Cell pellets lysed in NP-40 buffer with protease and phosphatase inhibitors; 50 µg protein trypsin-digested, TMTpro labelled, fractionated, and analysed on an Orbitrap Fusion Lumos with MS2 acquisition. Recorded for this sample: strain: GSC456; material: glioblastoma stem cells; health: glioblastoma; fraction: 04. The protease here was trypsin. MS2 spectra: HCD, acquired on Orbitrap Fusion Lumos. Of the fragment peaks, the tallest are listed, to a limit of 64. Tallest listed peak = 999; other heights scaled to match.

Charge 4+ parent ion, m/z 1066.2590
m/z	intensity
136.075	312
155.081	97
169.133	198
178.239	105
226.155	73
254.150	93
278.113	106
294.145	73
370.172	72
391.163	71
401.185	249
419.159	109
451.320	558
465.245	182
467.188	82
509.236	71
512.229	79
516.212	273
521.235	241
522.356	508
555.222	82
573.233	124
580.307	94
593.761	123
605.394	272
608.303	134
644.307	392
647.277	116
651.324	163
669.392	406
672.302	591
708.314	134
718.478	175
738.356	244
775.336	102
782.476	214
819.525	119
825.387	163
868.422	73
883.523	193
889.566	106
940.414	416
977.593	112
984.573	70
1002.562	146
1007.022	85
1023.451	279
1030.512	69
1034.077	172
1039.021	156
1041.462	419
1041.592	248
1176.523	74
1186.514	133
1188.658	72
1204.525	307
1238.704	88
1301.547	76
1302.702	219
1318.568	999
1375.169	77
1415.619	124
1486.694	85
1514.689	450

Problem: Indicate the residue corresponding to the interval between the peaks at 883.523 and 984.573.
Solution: Peak-to-peak difference 101.050; matches threonine (T), residue mass 101.048.

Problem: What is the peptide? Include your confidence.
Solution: (tmtpro)-C(cam)WSSDTYNPVPGVM(ox)DGVPSANNYQGGFGTTLM(ox)AK(tmtpro)
ID confidence: firm

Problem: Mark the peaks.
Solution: 451.320 [y1 +K(tmtpro)]; 522.356 [y2 +A]; 669.392 [y3 +M(ox)]; 782.476 [y4 +L]; 883.523 [y5 +T]; 984.573 [y6 +T]; 1041.592 [y7 +G]; 1188.658 [y8 +F]; 1302.702 [y10 +GG]; 1039.021 [y17++]; 465.245 [b1 +(tmtpro)-C(cam)]; 651.324 [b2 +W]; 738.356 [b3 +S]; 825.387 [b4 +S]; 940.414 [b5 +D]; 1041.462 [b6 +T]; 1204.525 [b7 +Y]; 1318.568 [b8 +N]; 1415.619 [b9 +P]; 1514.689 [b10 +V]; 605.394 [y3-CH4SO]; 718.478 [y4-CH4SO]; 819.525 [y5-CH4SO]; 977.593 [y7-CH4SO]; 1238.704 [y10-CH4SO]; 1007.022 [y17-CH4SO++]; 1030.512 [y17-NH3++]; 1023.451 [b6-H2O]; 1186.514 [b7-H2O]; 1301.547 [b8-NH3]; 1176.523 [a7]; 1486.694 [a10]; 155.081 [int(PG)]; 254.150 [int(VPG)]; 278.113 [int(YN)]; 370.172 [int(PSAN)]; 401.185 [int(PGVM(ox))]; 419.159 [int(GVM(ox)D)]; 516.212 [int(PGVM(ox)D)]; 573.233 [int(PGVM(ox)DG)]; 647.277 [int(PSANNY)]; 136.075 [immonium Y]

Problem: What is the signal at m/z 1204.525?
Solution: Peak at m/z 1204.525, assigned b7: the first 7 residues (CWSSDTY), charge 1+.

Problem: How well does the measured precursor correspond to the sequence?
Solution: The theoretical value, m/z 1066.2586, yields a relative error of +0.4 ppm.